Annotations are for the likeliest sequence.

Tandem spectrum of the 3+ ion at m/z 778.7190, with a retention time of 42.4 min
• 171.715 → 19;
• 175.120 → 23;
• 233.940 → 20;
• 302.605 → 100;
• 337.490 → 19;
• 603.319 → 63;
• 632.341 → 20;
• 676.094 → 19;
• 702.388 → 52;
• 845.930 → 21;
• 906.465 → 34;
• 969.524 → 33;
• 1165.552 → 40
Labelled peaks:
y1	175.120
y6	603.319
y7	702.388
y9	906.465
b10	969.524
y12	1165.552
Suggested sequence: GLGLRQDGTAEASGDGFVGQATAR [90%]
Modifications: none | Calculated mass: 2333.1360 Da | Error: -0.4 ppm | Cleavages seen: 6 of 23 | Taxon: Aspergillus brasiliensis | Measured neutral mass: 2333.135 Da

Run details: Sampled organism(s): Aspergillus brasiliensis CBS 101740. The sample: strain: CBS 101740; material: conidia; treatment: untreated control; dose: 0 J/cm2. enzyme=trypsin. Spectra were acquired on Q Exactive HF.